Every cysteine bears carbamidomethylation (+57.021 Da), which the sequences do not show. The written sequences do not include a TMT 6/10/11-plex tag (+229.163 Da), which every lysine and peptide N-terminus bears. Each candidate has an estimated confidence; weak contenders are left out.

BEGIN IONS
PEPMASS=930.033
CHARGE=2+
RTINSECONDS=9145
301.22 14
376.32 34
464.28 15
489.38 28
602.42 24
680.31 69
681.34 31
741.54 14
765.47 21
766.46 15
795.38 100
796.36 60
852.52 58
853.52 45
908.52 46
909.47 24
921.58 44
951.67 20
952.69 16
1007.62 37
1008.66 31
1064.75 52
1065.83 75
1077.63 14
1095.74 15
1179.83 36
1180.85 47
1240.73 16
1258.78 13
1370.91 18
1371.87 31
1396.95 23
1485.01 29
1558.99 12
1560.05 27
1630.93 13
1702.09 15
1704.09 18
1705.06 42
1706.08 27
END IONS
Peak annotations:
b1	301.22
y1	376.32
b2	464.28
y2	489.38
y3	602.42
b4	680.31
b4 M+1	681.34
y4	765.47
b5	795.38
b5 M+1	796.36
y5	852.52
b6	908.52
b6 M+1	909.47
y6	951.67
y6 M+1	952.69
b7	1007.62
y7	1064.75
y8	1179.83
b10	1370.91
y11	1558.99
Peptide: AYTDDLVSYLLK (99%)
PTMs: only the fixed ones | Elemental formula: C81[13C]8H141N15[15N]2O25 | Monoisotopic mass: 1858.0494 Da | Share of listed intensity explained: 56% | Bonds covered: 10 of 11 | Observed mass: 1858.051 Da | Residues the ladder does not order: T3-D4

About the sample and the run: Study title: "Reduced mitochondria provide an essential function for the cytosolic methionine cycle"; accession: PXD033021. In terms of species, the sample is from Paratrimastix pyriformis. The digestion used trypsin. Run on Orbitrap Fusion, fragmented with CID. MS2 resolution: low (0.5 m/z tolerance).